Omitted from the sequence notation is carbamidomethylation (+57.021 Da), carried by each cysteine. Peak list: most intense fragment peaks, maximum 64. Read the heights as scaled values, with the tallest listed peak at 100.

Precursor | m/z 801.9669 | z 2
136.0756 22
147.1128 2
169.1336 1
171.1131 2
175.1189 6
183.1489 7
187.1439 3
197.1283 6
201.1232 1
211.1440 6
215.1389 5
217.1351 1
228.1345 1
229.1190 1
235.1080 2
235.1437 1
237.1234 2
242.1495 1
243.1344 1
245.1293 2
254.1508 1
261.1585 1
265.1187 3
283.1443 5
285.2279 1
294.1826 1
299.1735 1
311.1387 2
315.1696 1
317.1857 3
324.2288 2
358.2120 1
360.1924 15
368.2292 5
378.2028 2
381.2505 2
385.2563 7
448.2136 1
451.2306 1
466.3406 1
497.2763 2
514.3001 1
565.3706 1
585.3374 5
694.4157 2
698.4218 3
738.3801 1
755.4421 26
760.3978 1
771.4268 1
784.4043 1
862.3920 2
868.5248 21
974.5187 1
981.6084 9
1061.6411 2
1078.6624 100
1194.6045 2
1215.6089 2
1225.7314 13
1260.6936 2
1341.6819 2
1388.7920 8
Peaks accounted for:
175.12  y1 +R
385.26  y3 +PI
514.30  y4 +E
585.34  y5 +A
698.42  y6 +L
755.44  y7 +G
868.52  y8 +I
981.61  y9 +I
1078.66  y10 +P
1225.73  y11 +F
1388.79  y12 +Y
215.14  b2 +LT
378.20  b3 +Y
368.23  y3-NH3
497.28  y4-NH3
1061.64  y10-NH3
197.13  b2-H2O
360.19  b3-H2O
187.14  a2
171.11  int IG
183.15  int PI-CO
211.14  int PI
217.14  int FP-CO
237.12  int TY-CO
242.15  int GLA
245.13  int FP
265.12  int TY
283.14  int YF-CO
311.14  int YF
324.23  int PII
358.21  int FPI
381.25  int PIIG
565.37  int PIIGLA
136.08  imm. Y
Proposed peptide: LTYFPIIGLAEPIR (almost certain, 99%)
Calculated monoisotopic mass: 1601.9181 Da; Precursor mass error: +0.7 ppm; Source protein: glutathione transferase (g.23068, A0A1B6EVG9); Position in protein: 7-20; Observed mass: 1601.919 Da

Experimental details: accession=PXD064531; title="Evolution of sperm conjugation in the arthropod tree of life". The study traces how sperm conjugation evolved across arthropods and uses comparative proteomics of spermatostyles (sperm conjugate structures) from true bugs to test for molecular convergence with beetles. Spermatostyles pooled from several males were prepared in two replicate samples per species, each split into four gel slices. Conditions of this sample: organism: Cuerna striata; material: spermatostyles (pooled from several males); extract: SDS-PAGE gel slice, in-gel tryptic digest; fraction: gel slice 4. Enzyme: trypsin. Acquisition was done on Orbitrap Fusion Lumos.